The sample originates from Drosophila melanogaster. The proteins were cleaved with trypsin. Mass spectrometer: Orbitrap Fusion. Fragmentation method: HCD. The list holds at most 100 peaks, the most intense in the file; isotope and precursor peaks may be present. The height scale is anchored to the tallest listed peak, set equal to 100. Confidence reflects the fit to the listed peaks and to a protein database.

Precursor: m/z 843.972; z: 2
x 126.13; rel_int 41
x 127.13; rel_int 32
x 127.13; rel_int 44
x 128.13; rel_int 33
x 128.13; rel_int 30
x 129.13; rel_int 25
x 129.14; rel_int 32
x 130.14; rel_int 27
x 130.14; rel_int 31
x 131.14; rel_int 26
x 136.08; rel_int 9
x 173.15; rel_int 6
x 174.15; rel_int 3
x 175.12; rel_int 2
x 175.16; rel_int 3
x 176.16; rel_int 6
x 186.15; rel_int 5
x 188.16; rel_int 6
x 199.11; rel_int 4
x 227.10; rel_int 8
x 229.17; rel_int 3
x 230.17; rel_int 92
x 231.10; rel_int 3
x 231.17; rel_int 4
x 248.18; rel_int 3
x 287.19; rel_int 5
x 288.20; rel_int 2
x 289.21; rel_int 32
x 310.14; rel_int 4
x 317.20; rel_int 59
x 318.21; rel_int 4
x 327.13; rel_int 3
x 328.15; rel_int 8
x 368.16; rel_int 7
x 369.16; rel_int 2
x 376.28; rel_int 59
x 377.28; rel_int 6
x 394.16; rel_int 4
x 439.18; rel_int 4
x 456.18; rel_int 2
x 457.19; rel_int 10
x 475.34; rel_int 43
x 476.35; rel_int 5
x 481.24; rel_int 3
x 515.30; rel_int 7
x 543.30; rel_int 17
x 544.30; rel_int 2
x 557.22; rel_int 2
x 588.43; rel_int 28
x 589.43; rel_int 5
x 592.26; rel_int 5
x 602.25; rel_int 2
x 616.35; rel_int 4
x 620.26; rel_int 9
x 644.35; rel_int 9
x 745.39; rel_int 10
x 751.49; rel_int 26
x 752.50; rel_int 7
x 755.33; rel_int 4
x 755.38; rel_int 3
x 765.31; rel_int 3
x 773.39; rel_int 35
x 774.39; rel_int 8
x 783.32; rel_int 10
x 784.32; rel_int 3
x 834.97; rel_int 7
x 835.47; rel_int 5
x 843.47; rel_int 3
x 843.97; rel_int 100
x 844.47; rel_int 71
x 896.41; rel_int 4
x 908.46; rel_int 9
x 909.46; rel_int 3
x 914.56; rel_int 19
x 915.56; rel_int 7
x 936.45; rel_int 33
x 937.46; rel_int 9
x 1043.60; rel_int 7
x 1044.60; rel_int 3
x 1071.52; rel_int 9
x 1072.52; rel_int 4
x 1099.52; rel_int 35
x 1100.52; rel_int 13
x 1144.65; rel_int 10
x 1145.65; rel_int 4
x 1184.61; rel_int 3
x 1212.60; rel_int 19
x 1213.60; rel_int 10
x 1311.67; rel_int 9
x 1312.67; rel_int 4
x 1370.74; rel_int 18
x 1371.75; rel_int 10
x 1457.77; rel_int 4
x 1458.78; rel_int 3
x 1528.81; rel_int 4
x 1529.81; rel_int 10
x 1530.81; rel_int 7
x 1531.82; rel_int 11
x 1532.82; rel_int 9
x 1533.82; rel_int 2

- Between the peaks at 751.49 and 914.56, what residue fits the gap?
  The step is 163.07; tyrosine (Y) has residue mass 163.06 and matches it.

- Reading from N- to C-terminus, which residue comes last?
  Lysine (K)

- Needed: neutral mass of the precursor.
  1685.929 Da, from (m/z − 1.00728) × 2.

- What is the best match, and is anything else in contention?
  (+229.16)-SPETEYYIVK(+229.16)
Est. probability: 99%

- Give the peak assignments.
  376.28 [y1], 475.34 [y2], 588.43 [y3], 751.49 [y4], 914.56 [y5], 1043.60 [y6], 1144.65 [y7], 1370.74 [y9], 317.20 [b1], 543.30 [b3], 644.35 [b4], 773.39 [b5], 936.45 [b6], 1099.52 [b7], 1212.60 [b8], 1311.67 [b9], 755.38 [b5-H2O], 289.21 [a1], 515.30 [a3], 616.35 [a4], 745.39 [a5], 908.46 [a6], 1071.52 [a7], 1184.61 [a8], 834.97 [precursor-H2O^2], 843.97 [precursor^2], 199.11 [internal-PE-CO], 227.10 [internal-PE], 231.10 [internal-ET], 310.14 [internal-PET-H2O], 327.13 [internal-YY], 328.15 [internal-PET], 394.16 [internal-TEY], 456.18 [internal-EYY], 457.19 [internal-PETE], 557.22 [internal-TEYY], 620.26 [internal-PETEY], 783.32 [internal-PETEYY], 136.08 [imm(Y)], 230.17 [cleaved tag], 126.13 [reporter], 127.13 [reporter], 127.13 [reporter], 128.13 [reporter], 128.13 [reporter], 129.13 [reporter], 129.14 [reporter], 130.14 [reporter], 130.14 [reporter], 131.14 [reporter], 231.17 [cleaved tag isotope], 318.21 [b1 isotope], 377.28 [y1 isotope], 476.35 [y2 isotope], 544.30 [b3 isotope], 589.43 [y3 isotope], 752.50 [y4 isotope], 774.39 [b5 isotope], 784.32 [internal-PETEYY isotope], 835.47 [precursor-H2O^2 isotope], 844.47 [precursor^2 isotope], 909.46 [a6 isotope], 915.56 [y5 isotope], 937.46 [b6 isotope], 1044.60 [y6 isotope], 1072.52 [a7 isotope], 1100.52 [b7 isotope], 1145.65 [y7 isotope], 1213.60 [b8 isotope], 1312.67 [b9 isotope], 1371.75 [y9 isotope]

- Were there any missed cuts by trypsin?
  No site was missed.